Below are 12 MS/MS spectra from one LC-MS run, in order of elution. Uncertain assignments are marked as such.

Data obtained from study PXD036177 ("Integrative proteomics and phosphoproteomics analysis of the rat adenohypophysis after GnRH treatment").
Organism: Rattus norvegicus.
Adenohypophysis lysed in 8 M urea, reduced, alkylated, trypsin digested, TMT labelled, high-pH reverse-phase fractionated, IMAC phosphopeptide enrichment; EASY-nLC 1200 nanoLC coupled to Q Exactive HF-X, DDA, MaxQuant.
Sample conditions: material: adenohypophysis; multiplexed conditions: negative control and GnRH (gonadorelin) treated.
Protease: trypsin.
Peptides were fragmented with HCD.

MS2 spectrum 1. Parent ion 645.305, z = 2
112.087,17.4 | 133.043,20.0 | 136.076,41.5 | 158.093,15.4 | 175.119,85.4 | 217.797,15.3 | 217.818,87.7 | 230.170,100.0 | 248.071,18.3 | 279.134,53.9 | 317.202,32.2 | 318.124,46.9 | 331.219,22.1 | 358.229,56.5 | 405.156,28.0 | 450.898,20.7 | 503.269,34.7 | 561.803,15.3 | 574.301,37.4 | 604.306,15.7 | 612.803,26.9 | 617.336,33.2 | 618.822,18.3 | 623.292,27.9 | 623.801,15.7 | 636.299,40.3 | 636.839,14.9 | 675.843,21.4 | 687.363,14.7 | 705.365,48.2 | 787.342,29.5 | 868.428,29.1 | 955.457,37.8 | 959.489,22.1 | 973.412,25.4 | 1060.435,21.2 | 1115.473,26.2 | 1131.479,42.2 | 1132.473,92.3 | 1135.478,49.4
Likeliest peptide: [+229.1629]-SGETTYSC[+57.0215]R
Confidence in the match: 99%
Next best: none close
Elemental formula: C49[13C]4H85N14[15N]O20S | Protein: E3 ubiquitin-protein ligase (Ubr1, D5MTG9) | Precursor neutral mass: 1288.595 Da | Stretches of unproven order: G2-E3
Annotation: 112.087 (immonium R-NH3); 133.043 (immonium C(cam)); 136.076 (immonium Y); 158.093 (y1-NH3); 175.119 (y1); 230.170 (tag ion); 317.202 (b1); 318.124 (y2-NH3); 405.156 (y3-NH3); 503.269 (b3); 604.306 (b4); 636.299 (precursor-H2O++); 687.363 (b5-H2O); 705.365 (b5); 787.342 (y6); 868.428 (b6); 955.457 (b7); 973.412 (y8); 1115.473 (b8)

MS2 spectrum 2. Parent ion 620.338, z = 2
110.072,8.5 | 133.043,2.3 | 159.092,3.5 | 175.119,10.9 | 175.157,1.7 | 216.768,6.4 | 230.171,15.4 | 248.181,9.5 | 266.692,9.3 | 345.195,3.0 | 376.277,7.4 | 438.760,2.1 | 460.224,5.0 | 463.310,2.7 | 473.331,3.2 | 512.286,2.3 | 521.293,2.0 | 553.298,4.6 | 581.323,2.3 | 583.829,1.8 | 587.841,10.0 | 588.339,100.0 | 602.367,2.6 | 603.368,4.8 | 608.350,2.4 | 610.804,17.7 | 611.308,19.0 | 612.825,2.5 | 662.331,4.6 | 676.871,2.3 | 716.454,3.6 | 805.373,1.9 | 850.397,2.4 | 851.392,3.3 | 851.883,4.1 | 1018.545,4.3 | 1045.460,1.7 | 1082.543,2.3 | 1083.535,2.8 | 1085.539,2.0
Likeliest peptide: [+229.1629]-DDGM[+15.9949]LSK[+229.1629]
Confidence in the match: 85%
Next best: none of these, 15%
Elemental formula: C46[13C]8H92N10[15N]2O18S | Protein: Complement C3 (C3, P01026) | Precursor neutral mass: 1238.661 Da | Stretches of unproven order: G3-L5
Annotation: 230.171 (tag ion); 345.195 (b1); 376.277 (y1); 460.224 (b2); 463.310 (y2); 588.339 (precursor-CH4SO++); 716.454 (y5-CH4SO)

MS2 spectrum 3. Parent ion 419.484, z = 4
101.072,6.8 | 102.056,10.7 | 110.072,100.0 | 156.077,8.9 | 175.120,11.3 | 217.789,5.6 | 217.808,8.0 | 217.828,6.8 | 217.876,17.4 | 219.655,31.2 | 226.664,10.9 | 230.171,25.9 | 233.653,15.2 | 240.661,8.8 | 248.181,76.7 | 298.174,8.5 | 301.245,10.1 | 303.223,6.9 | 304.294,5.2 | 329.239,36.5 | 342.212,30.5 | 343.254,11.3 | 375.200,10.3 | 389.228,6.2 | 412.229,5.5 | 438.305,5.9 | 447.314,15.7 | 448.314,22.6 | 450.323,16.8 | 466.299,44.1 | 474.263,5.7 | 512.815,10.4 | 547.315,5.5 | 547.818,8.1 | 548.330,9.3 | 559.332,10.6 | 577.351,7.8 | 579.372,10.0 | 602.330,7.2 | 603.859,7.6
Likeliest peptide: [+229.1629]-LHDVELHQVAER
Confidence in the match: 99%
Next best: none close
Elemental formula: C70[13C]4H120N21[15N]O22 | Protein: Guanine nucleotide-binding protein subunit beta-5 (Gnb5, P62882) | Precursor neutral mass: 1673.907 Da | Stretches of unproven order: V4-E5, L6-H7, A10-E11
Annotation: 101.072 (immonium Q); 102.056 (immonium E); 110.072 (immonium H); 175.120 (y1); 230.171 (tag ion); 240.661 (b2++); 298.174 (b3++); 343.254 (b1); 375.200 (y3); 412.229 (b5++); 474.263 (y4); 602.330 (y5)

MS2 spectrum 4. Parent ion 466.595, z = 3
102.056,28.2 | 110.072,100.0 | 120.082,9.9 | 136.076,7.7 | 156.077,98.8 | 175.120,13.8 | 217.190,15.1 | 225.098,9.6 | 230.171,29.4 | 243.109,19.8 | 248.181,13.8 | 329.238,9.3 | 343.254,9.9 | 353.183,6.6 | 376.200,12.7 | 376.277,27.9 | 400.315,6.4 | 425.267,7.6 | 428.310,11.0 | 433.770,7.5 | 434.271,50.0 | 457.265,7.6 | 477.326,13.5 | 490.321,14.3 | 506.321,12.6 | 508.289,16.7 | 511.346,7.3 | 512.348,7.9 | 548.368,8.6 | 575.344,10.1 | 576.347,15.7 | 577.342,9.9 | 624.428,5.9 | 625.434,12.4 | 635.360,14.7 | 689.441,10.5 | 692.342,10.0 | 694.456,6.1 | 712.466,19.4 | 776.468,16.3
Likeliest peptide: [+229.1629]-LYEEGSNK[+229.1629]
Confidence in the match: 90%
Next best: none close
Elemental formula: C56[13C]8H102N12[15N]2O20 | Precursor neutral mass: 1396.763 Da | Stretches of unproven order: E4-G5
Annotation: 102.056 (immonium E); 136.076 (immonium Y); 230.171 (tag ion); 343.254 (b1); 376.277 (y1); 490.321 (y2); 506.321 (b2); 577.342 (y3); 635.360 (b3)

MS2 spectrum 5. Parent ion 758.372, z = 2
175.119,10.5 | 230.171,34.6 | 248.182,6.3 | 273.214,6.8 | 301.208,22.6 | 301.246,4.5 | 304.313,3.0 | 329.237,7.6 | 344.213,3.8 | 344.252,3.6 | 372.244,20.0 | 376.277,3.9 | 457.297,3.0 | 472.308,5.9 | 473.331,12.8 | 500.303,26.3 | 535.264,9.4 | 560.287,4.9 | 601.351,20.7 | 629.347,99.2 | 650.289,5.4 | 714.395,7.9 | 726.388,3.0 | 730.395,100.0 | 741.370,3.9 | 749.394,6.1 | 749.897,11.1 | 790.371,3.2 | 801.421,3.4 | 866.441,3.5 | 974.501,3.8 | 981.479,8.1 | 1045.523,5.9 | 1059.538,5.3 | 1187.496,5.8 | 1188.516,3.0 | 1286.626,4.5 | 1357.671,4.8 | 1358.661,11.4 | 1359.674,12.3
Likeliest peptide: [+229.1629]-VYGTTDDLC[+57.0215]SR
Confidence in the match: 90%
Next best: none close
Elemental formula: C60[13C]4H103N16[15N]O23S | Protein: Macrophage mannose receptor 1 (Mrc1, D3ZD31) | Precursor neutral mass: 1514.729 Da | Stretches of unproven order: Y2-D6, L8-S10
Annotation: 175.119 (y1); 230.171 (tag ion); 301.246 (a1); 329.237 (b1); 535.264 (y4); 650.289 (y5); 866.441 (b6); 981.479 (b7); 1187.496 (y10)

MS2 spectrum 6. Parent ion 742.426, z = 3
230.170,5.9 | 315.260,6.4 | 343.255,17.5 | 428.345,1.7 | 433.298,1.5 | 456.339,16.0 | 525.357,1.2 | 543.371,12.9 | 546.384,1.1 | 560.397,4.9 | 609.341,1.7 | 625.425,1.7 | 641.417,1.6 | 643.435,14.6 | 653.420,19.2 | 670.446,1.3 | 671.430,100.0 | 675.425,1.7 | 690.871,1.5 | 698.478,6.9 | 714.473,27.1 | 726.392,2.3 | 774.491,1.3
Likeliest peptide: [+229.1629]-K[+229.1629]LENC[+57.0215]NYAVELGK[+229.1629]
Confidence in the match: 50%
Next best: [+229.1629]-K[+229.1629]IENC[+57.0215]NYAVELGK[+229.1629], 40%
Precursor neutral mass: 2224.256 Da
Annotation for the leading candidate: 230.170 (tag ion); 433.298 (y2); 546.384 (y3); 609.341 (b6++); 675.425 (y4); 690.871 (b7++); 726.392 (b8++); 774.491 (y5)

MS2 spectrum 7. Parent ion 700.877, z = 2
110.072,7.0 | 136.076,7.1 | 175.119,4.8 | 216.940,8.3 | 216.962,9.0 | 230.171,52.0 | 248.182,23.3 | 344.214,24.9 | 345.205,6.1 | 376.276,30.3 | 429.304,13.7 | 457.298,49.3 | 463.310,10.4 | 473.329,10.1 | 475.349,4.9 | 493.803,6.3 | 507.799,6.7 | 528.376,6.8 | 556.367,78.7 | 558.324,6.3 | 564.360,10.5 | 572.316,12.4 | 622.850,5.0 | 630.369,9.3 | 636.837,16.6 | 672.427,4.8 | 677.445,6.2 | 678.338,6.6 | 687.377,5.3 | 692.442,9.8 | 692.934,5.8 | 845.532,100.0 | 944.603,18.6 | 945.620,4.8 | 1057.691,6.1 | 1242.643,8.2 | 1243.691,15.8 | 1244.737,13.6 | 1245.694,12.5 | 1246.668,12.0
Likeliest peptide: [+229.1629]-DFADEFAK[+229.1629]
Confidence in the match: 65%
Next best: none of these, 35%
Precursor neutral mass: 1399.739 Da
Annotation: 230.171 (tag ion); 376.276 (y1); 429.304 (y2-H2O); 678.338 (b4)
Probable second peptide in the scan: [+229.1629]-NIVPALTSK[+229.1629]/2 at m/z 700.95, with 457.298 (b2); 463.310 (y2); 556.367 (b3); 564.360 (y3); 845.532 (y6); 944.603 (y7)

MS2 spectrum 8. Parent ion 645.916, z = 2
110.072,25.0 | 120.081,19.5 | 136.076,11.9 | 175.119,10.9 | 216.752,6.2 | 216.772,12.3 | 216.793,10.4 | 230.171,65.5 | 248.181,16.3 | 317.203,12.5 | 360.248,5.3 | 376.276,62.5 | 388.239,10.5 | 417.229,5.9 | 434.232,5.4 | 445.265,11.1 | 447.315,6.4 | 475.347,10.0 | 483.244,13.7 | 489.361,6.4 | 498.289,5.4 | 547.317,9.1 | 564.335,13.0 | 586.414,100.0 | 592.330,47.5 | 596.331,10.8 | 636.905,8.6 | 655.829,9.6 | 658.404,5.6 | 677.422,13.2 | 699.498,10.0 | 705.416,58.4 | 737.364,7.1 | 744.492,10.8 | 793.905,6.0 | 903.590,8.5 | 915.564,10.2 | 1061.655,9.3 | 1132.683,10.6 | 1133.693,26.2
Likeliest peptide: [+229.1629]-SAGFIPIK[+229.1629]
Confidence in the match: 99%
Next best: none close
Elemental formula: C56[13C]8H105N11[15N]2O14 | Protein: Microtubule-associated protein 1B (Map1b, P15205) | Precursor neutral mass: 1289.817 Da | Stretches of unproven order: none
Annotation: 120.081 (immonium F); 230.171 (tag ion); 317.203 (b1); 360.248 (a2); 376.276 (y1); 388.239 (b2); 445.265 (b3); 489.361 (y2); 564.335 (a4); 586.414 (y3); 592.330 (b4); 636.905 (precursor-H2O++); 677.422 (a5); 699.498 (y4); 705.416 (b5); 903.590 (y6)

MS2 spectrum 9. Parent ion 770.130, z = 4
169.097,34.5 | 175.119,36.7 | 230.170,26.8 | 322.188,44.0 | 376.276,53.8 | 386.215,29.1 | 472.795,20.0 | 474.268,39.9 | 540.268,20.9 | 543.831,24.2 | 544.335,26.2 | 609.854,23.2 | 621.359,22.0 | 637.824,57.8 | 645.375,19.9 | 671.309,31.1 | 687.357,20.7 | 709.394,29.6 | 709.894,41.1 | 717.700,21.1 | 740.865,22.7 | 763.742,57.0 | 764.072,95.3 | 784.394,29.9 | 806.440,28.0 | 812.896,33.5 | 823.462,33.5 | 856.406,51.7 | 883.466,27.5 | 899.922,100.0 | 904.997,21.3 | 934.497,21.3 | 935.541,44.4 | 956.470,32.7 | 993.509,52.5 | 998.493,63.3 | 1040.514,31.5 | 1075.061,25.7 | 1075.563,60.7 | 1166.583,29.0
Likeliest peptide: [+229.1629]-YM[+15.9949]MIVDPAISSSGPAGSYRPYDEGLR
Confidence in the match: 85%
Next best: [+229.1629]-YMM[+15.9949]IVDPAISSSGPAGSYRPYDEGLR, 5%
Elemental formula: C132[13C]4H210N33[15N]O43S2 | Protein: Lysosomal alpha-glucosidase (Gaa, Q6P7A9) | Precursor neutral mass: 3076.491 Da | Stretches of unproven order: Y1-M2, P7-A8, S12-G13, P14-D22, E23-L25
Annotation for the leading candidate: 175.119 (y1); 230.170 (tag ion); 474.268 (y4); 540.268 (b2); 671.309 (b3); 740.865 (y13++); 784.394 (b4); 812.896 (y15++); 856.406 (y16++); 883.466 (b5); 899.922 (y17++); 934.497 (b6-CH4SO); 956.470 (y18++); 998.493 (b6); 1040.514 (y20++); 1166.583 (b8)

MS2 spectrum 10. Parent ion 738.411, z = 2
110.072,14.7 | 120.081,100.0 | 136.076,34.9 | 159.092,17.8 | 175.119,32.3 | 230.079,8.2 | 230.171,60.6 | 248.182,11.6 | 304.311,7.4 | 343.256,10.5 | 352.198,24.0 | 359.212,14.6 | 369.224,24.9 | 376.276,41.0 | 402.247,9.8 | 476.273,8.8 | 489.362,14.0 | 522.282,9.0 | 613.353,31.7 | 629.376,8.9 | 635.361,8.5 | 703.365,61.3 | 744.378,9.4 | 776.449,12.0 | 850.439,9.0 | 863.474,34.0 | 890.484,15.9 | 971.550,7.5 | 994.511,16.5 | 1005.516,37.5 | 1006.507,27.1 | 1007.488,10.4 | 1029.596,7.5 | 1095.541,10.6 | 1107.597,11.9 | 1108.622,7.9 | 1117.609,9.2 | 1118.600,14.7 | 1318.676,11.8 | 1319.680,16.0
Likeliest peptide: [+229.1629]-EYLLDMIPPR
Confidence in the match: 99%
Next best: none close
Elemental formula: C65[13C]4H111N14[15N]O18S | Precursor neutral mass: 1474.807 Da | Stretches of unproven order: L4-D5
Annotation: 136.076 (immonium Y); 175.119 (y1); 230.171 (tag ion); 352.198 (y3-NH3); 359.212 (b1); 369.224 (y3); 522.282 (b2); 613.353 (y5); 635.361 (b3); 863.474 (b5); 994.511 (b6); 1107.597 (b7); 1117.609 (y9)

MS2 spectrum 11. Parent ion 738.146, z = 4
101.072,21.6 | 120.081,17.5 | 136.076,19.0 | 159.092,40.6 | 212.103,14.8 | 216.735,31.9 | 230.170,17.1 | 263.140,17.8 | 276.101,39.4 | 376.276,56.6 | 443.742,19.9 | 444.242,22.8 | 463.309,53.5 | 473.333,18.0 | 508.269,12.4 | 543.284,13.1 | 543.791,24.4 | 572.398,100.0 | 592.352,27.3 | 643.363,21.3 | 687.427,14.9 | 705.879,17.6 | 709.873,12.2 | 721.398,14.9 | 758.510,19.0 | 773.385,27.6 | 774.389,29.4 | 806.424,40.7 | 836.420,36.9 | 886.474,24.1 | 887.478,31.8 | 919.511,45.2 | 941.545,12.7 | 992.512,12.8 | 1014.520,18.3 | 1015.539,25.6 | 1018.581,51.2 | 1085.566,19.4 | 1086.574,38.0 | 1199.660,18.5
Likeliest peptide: [+229.1629]-GNEIYLVWSQLPSLQGVDEESK[+229.1629]
Confidence in the match: 90%
Next best: none close
Elemental formula: C127[13C]8H211N29[15N]2O42 | Protein: Prolactin (Prl, P01237) | Precursor neutral mass: 2948.555 Da | Stretches of unproven order: G1-I4, W8-Q15, G16-V17
Annotation: 101.072 (immonium Q); 136.076 (immonium Y); 159.092 (immonium W); 230.170 (tag ion); 376.276 (y1); 463.309 (y2); 592.352 (y3); 643.363 (b4); 721.398 (y4); 806.424 (b5); 836.420 (y5); 919.511 (b6); 992.512 (y7); 1018.581 (b7)

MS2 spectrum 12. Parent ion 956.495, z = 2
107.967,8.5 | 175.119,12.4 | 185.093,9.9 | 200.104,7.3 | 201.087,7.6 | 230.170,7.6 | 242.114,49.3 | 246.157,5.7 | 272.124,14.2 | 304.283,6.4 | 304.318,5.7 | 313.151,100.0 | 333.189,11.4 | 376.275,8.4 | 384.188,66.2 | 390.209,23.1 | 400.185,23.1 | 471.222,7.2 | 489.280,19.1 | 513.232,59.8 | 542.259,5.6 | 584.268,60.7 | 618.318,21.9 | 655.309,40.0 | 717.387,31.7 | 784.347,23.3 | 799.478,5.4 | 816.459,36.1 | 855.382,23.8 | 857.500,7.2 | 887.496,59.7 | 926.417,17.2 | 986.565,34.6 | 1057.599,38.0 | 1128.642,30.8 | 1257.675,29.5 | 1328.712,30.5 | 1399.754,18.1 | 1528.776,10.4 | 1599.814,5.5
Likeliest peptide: [+42.0106]-AAGAAEAAEAAVAVVEVGSAR
Confidence in the match: 99%
Next best: none close
Elemental formula: C80H134N24O30 | Protein: Glutaredoxin-3 (Glrx3, Q9JLZ1) | Precursor neutral mass: 1910.975 Da | Stretches of unproven order: A1-A2
Annotation: 175.119 (y1); 185.093 (b2); 200.104 (internal-AGA); 201.087 (internal-AE); 242.114 (b3); 246.157 (y2); 272.124 (internal-AAE); 313.151 (b4); 333.189 (y3); 384.188 (b5); 390.209 (y4); 489.280 (y5); 513.232 (b6); 584.268 (b7); 618.318 (y6); 655.309 (b8); 717.387 (y7); 784.347 (b9); 816.459 (y8); 855.382 (b10); 887.496 (y9); 926.417 (b11); 986.565 (y10); 1057.599 (y11); 1128.642 (y12); 1257.675 (y13); 1328.712 (y14); 1399.754 (y15); 1528.776 (y16); 1599.814 (y17)